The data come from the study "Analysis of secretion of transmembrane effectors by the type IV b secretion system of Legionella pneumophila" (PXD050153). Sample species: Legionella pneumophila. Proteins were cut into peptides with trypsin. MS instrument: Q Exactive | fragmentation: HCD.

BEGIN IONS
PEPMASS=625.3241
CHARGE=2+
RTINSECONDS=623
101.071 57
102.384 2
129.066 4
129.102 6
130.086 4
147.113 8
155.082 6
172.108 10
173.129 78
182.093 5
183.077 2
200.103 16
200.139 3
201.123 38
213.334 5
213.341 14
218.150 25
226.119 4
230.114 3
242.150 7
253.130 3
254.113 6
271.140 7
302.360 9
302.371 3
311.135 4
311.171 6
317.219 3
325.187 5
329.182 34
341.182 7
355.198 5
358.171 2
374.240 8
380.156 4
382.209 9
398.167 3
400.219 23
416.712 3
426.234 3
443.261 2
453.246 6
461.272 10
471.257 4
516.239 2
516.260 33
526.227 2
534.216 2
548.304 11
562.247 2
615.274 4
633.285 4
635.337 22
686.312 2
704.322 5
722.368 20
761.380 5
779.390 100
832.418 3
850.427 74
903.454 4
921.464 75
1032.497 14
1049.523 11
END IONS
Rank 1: SLQAAGSSSSGVAK
Match confidence: 0.99
Modifications: none; Calculated monoisotopic mass: 1248.6310 Da; Share of listed intensity explained: 86%; Cleavages seen: 12 of 13; From protein: Type IVB secretion system protein DotA (dotA, A0AAN5SZI3); Observed mass: 1248.634 Da; Stretches of unproven order: S1-L2
Fragment matches:
101.07	imm. Q
129.07	internal AG
129.10	y1-H2O+
130.09	y1-NH3+
147.11	y1+
172.11	internal QA-CO
173.13	a2+
200.10	internal QA
200.14	y2-H2O+
201.12	b2+
218.15	y2+
242.15	internal LQ
271.14	internal QAA
311.17	b3-H2O+
317.22	y3+
329.18	b3+
374.24	y4+
382.21	b4-H2O+
400.22	b4+
416.71	y10-H2O++
443.26	y5-H2O+
453.25	b5-H2O+
461.27	y5+
471.26	b5+
516.26	y12-H2O++
548.30	y6+
635.34	y7+
722.37	y8+
761.38	y9-H2O+
779.39	y9+
832.42	y10-H2O+
850.43	y10+
903.45	y11-H2O+
921.46	y11+
1032.50	b12+
1049.52	y12+